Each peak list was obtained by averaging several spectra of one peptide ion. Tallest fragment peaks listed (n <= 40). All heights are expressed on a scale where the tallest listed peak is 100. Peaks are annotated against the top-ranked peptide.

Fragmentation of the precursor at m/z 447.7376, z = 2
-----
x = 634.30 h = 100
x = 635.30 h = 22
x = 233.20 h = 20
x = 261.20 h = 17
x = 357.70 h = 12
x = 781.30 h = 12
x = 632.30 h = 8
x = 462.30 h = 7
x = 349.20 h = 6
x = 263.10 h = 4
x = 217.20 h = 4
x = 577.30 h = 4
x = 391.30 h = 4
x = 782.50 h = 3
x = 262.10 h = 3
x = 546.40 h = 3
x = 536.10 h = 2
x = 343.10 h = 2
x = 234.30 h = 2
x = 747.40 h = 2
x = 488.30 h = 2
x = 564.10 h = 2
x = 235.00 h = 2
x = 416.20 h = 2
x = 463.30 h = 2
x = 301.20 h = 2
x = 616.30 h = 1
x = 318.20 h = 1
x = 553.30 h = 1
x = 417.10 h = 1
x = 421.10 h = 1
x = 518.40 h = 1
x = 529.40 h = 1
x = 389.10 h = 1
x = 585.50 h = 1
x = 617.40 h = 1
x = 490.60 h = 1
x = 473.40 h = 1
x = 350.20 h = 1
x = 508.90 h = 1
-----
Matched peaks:
349.20	y3 +SSR
462.30	y4 +L
577.30	y5 +D
634.30	y6 +G
781.30	y7 +F
391.30	y7 2+
261.20	b2 +IF
546.40	b5 +GDL
233.20	a2
350.20	y3 13C
463.30	y4 13C
635.30	y6 13C
Peptide: IFGDLSSR
Match confidence: very strong, 99%
Bond coverage: 5 of 7 | Residues the ladder does not order: S6-R8

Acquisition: The sample material stems from Schizosaccharomyces pombe. Tandem mass spectra were obtained by CID. MS2 resolution: low (0.5 m/z tolerance).